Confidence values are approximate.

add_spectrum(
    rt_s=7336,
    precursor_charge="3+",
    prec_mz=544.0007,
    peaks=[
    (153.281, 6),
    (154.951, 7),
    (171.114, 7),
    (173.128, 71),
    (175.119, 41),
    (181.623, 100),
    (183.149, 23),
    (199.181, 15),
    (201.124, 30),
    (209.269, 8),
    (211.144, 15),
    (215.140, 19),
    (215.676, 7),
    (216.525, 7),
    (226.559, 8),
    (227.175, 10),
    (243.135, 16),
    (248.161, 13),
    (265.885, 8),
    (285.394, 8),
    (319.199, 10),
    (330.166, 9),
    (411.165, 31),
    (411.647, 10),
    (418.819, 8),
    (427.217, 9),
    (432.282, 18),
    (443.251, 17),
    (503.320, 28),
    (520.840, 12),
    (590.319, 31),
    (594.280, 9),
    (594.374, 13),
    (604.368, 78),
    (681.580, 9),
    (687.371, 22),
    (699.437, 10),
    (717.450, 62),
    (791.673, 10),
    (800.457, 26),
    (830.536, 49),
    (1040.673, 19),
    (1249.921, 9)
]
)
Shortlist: {"SLELFPIILTALATK": "confident"}
Theoretical neutral mass: 1628.9753 Da
Cleavages seen: 12 of 14
Protein match: Fanconi anemia group I protein isoform X1 (Fanci, A0A8C2MN62)
Neutral mass: 1628.980 Da
Order not fixed by the main ion series: S1-L2, T14-K15
Explained peaks: 173.128 a2 | 183.149 PI-CO internal | 199.181 II-CO internal | 201.124 b2 | 211.144 PI internal | 215.140 LT internal | 227.175 II internal | 243.135 LE internal | 248.161 y2 | 319.199 y3 | 330.166 b3 | 432.282 y4 | 443.251 b4 | 503.320 y5 | 520.840 y10++ | 590.319 b5 | 594.374 y11++ | 604.368 y6 | 687.371 b6 | 699.437 y7-H2O | 717.450 y7 | 800.457 b7 | 830.536 y8 | 1040.673 y10

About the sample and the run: The biological material was derived from Cricetulus griseus. Sample details: strain: CHO-K1GS (non-antibody producing); material: cell pellet; medium: CD FortiCHO with 4 mM L-glutamine; treatment: cycloheximide before harvest; dose: 100 µg/ml for 5 min; time: 96 h (exponential phase). Protease for the digest: trypsin. Spectra were acquired by HCD fragmentation; the instrument was Orbitrap Eclipse.